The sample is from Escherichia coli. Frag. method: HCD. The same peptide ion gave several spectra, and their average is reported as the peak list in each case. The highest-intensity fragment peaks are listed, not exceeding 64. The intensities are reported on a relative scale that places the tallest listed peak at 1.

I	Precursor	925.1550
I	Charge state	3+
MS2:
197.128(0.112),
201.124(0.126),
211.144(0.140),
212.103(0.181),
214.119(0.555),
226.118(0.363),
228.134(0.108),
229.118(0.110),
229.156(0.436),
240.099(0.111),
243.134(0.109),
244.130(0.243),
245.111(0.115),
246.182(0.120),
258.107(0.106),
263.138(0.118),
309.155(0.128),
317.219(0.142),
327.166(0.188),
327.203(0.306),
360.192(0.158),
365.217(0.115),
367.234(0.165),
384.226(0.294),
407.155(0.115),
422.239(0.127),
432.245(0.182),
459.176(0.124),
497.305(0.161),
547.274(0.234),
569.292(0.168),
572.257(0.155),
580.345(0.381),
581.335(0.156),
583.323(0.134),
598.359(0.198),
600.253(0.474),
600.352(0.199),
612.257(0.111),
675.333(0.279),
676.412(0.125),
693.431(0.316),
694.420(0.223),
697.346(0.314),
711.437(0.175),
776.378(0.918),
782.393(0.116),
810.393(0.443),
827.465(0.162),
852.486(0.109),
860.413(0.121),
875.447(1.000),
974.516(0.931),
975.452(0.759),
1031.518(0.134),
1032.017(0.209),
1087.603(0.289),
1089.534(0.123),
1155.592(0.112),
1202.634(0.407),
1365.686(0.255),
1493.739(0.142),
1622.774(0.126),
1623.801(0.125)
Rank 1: NVLGLTLPQ[+0.9840]TLEQYDIVVTQDDAVK (favoured); NVLGLTLPQTLEQ[+0.9840]YDIVVTQDDAVK (outside chance)
Peak identities (best match):
VT internal 201.124
LP internal 211.144
b2 214.119
DI internal 229.118
y2-NH3 229.156
EQ-H2O internal 240.099
LE internal 243.134
y2 246.182
EQ internal 258.107
y3 317.219
b3 327.203
b4 384.226
QYD internal 407.155
y4 432.245
b5 497.305
y5 547.274
b6-H2O 580.345
b6-NH3 581.335
b6 598.359
y6 675.333
b7-H2O 693.431
b7-NH3 694.420
b7 711.437
y7 776.378
y8 875.447
y9 974.516
y18²⁺ 1032.017
y10 1087.603
y11 1202.634
y12 1365.686
y13 1493.739
y14 1622.774
y14+i 1623.801